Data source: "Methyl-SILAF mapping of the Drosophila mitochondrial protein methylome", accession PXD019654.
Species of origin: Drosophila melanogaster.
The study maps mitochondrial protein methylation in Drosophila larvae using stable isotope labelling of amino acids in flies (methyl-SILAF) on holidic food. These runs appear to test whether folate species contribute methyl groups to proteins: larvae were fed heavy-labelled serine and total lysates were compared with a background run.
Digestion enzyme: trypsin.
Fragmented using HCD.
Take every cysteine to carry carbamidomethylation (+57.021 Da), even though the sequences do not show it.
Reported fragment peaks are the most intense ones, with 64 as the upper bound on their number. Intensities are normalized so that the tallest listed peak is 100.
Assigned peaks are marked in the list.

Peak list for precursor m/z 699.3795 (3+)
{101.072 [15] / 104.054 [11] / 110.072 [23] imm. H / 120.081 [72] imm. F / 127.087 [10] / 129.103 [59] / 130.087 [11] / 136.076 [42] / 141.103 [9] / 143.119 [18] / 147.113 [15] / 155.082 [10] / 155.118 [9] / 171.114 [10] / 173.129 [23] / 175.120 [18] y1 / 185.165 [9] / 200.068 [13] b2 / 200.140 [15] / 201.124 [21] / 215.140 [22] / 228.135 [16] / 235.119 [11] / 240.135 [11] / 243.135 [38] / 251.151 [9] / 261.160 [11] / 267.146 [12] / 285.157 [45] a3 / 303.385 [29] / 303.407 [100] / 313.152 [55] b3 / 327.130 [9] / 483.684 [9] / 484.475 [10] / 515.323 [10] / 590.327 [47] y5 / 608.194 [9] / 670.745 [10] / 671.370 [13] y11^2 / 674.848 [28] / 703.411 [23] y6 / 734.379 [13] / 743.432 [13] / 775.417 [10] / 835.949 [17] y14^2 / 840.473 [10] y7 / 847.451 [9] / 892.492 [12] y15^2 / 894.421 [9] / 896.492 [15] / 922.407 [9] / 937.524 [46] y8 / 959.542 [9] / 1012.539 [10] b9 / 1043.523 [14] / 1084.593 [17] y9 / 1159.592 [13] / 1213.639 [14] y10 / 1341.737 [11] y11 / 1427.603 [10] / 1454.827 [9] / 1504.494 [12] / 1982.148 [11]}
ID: (fo)-NGLLSLEKEFPHILNSTR - more likely than not
Measured neutral mass: 2095.117 Da